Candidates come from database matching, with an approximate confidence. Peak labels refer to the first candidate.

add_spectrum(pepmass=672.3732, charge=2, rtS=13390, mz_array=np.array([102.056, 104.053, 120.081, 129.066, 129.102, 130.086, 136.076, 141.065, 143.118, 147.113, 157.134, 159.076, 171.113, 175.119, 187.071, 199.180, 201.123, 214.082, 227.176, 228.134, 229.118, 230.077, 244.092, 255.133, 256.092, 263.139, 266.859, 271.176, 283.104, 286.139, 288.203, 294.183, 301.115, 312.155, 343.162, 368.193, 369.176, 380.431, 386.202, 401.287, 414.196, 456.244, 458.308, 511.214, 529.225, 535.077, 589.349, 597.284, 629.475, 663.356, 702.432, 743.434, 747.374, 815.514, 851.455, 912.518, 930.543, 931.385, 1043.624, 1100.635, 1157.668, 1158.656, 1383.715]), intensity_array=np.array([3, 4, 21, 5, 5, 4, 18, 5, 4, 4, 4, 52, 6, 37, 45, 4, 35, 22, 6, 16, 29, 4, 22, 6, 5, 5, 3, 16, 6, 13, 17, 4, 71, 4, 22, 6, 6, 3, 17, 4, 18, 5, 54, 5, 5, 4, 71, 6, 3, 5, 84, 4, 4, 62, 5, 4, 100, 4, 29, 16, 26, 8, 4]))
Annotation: y1 +R at 175.12 | y2 +L at 288.20 | y3 +L at 401.29 | y4 +G at 458.31 | y5 +M at 589.35 | y6 +L at 702.43 | y7 +L at 815.51 | y8 +D at 930.54 | y9 +L at 1043.62 | y11 +GG at 1157.67 | b2 +DA at 187.07 | b3 +G at 244.09 | b4 +G at 301.12 | b5 +L at 414.20 | b6 +D at 529.23 | y2-NH3 at 271.18 | b4-H2O at 283.10 | b6-H2O at 511.21 | a2 at 159.08 | a5 at 386.20 | int AG at 129.07 | int GL-CO at 143.12 | int GL at 171.11 | int LL-CO at 199.18 | int LD-CO at 201.12 | int LL at 227.18 | int GGL at 228.13 | int LD at 229.12 | int GLD at 286.14 | int GGLD at 343.16 | immonium M at 104.05
Candidate sequences:
1) DAGGLDLLMGLLR (near certain, 99%)
PTMs: none
Molecular formula: C58H102N16O18S
Monoisotopic mass: 1342.7279 Da
Intensity explained: 81%

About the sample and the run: The sample was sourced from Homo sapiens. Sample conditions: strain: LoVo. Digestion was done with trypsin. Fragmentation mode: HCD.